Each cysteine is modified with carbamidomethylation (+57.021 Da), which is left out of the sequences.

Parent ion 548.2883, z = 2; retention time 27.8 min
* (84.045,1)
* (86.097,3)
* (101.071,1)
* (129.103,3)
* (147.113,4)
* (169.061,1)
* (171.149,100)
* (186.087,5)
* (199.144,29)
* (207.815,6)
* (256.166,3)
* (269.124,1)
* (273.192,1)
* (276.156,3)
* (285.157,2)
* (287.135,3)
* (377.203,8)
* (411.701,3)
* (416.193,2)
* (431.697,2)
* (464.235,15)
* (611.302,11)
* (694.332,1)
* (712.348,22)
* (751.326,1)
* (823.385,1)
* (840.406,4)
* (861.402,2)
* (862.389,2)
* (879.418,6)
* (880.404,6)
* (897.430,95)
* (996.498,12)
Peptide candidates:
- VVGQTFSTEK (prob. 0.99)
Chemical formula: C48H78N12O17 | Mass error: +1.1 ppm | Share of listed intensity explained: 95% | From protein: ABC transporter substrate-binding protein (RAM_12015, A0A9R0NUI9) | Species: Amycolatopsis mediterranei | Order taken from the database: none
What each peak is:
immonium E-18	84.045
immonium Q	101.071
y1-18	129.103
y1	147.113
a2	171.149
GQ internal	186.087
b2	199.144
b3	256.166
GQT-18 internal	269.124
y2	276.156
VGQ internal	285.157
GQT internal	287.135
y3	377.203
y7-18^2+	411.701
y4	464.235
y5	611.302
y6-18	694.332
y6	712.348
y7-17	823.385
y7	840.406
y8-18	879.418
y8-17	880.404
y8	897.430
y9	996.498

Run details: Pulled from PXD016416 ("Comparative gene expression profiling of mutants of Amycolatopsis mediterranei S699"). Derived from Amycolatopsis mediterranei S699. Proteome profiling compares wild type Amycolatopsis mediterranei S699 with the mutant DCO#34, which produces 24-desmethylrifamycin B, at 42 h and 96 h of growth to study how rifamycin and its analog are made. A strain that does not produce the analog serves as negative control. The sample: material: cells. Digestion: trypsin. What were the spectra measured on? Q Exactive.